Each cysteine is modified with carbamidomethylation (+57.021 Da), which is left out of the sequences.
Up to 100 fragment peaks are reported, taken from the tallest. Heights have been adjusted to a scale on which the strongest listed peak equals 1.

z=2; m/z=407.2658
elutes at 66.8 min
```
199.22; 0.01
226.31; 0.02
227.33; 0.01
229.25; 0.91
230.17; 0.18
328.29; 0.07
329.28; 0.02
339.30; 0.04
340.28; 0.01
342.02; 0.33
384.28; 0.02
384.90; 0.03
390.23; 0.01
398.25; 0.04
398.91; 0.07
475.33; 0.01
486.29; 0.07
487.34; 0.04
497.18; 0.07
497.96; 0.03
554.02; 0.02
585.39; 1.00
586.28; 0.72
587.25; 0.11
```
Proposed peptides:
1. KPIFVPL (0.99)
Modified residues: none
Chemical formula: C42H68N8O8
Monoisotopic mass: 812.5160 Da
Precursor error: +1.3 ppm
Measured neutral mass: 812.517 Da
Peak annotations:
* 229.25 = y2
* 328.29 = y3
* 339.30 = b3
* 486.29 = b4
* 585.39 = b5
* 342.02 = b6++
* 398.25 = parent-H2O++

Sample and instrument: Material from Homo sapiens was analysed. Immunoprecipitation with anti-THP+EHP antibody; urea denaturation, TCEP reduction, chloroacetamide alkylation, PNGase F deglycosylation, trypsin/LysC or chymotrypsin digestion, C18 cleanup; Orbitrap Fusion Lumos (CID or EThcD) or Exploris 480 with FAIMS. Sample details: method: Orbitrap Fusion Lumos, chymotrypsin digest, CID. Proteins were proteolysed with chymotrypsin. The data were collected using CID fragmentation. Fragment m/z values are accurate only to about 0.5.